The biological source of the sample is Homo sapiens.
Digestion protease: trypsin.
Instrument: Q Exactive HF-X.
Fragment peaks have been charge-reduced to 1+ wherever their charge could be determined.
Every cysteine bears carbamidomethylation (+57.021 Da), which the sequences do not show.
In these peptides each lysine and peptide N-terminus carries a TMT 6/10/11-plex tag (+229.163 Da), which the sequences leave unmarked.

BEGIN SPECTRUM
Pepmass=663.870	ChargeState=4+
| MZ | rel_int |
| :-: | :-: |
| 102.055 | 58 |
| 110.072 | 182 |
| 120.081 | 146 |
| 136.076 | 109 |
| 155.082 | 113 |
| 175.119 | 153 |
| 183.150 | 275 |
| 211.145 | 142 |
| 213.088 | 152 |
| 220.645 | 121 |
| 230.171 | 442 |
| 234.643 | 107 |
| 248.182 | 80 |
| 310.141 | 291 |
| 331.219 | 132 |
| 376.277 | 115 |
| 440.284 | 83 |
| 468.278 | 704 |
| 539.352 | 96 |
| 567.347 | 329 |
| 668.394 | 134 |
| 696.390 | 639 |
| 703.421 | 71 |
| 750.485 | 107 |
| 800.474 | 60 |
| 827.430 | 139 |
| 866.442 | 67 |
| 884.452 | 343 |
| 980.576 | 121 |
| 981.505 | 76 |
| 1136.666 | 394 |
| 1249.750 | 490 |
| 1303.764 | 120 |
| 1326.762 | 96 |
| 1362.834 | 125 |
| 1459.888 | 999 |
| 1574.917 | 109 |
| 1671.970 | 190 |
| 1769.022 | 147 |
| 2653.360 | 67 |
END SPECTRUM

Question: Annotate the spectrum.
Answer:
m/z 102.06: imm(E)
m/z 110.07: imm(H)
m/z 120.08: imm(F)
m/z 155.08: int GP
m/z 175.12: y1
m/z 183.15: int PI-CO
m/z 211.15: int PI
m/z 213.09: int PD
m/z 230.17: tag ion
m/z 234.64: b2^2
m/z 310.14: int PPD
m/z 331.22: b1
m/z 440.28: a2
m/z 468.28: b2
m/z 539.35: a3
m/z 567.35: b3
m/z 668.39: a4
m/z 696.39: b4
m/z 750.49: y4
m/z 827.43: b5
m/z 866.44: b6-H2O
m/z 884.45: b6
m/z 980.58: y6
m/z 981.51: b7
m/z 1136.67: y8
m/z 1249.75: y9
m/z 1362.83: y10
m/z 1459.89: y11
m/z 1574.92: y12
m/z 1671.97: y13
m/z 1769.02: y14

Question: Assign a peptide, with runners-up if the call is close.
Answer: THVEMGPPDPILGVTEAFKR
Chance of being right: 0.99